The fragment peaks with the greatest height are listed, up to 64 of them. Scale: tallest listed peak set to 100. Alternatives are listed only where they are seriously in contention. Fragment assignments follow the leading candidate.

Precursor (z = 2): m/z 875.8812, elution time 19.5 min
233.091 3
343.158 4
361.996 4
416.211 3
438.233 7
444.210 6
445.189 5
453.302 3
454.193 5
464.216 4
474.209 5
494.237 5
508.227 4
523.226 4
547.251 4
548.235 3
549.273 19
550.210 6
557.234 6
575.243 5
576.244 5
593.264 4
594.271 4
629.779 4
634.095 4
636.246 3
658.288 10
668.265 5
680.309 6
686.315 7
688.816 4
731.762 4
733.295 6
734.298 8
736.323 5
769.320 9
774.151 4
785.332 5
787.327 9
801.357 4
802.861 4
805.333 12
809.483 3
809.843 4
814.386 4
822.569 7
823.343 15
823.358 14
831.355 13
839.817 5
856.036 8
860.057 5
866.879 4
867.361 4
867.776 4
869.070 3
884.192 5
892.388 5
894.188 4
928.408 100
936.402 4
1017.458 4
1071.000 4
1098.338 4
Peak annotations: b4-H2O = 343.158 | b5-H2O = 474.209 | b6-H2O = 575.243 | b6 = 593.264 | internal PPPEQM = 680.309 | y6 = 734.298 | b8-H2O = 805.333 | b8 = 823.343 | y7 = 831.355 | prec-H2O 2+ = 866.879 | prec-NH3 2+ = 867.361 | y8 = 928.408 | b10 = 1017.458
Peptide call: ATSTMTTEPPPEQMTE, fairly confident
Mods: none
Mass error: +2.4 ppm
Matched intensity: 41%
Measured neutral mass: 1749.748 Da
Order not shown by the fragments: A1-T6, T7-E8, P11-E16

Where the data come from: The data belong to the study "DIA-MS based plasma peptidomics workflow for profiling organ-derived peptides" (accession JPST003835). Sampled organism(s): Mus musculus. Sample details: material: kidney; extract: endogenous peptide extract. The peptides under study were measured in the absence of a protease digestion step. Mass spectrometer: timsTOF HT.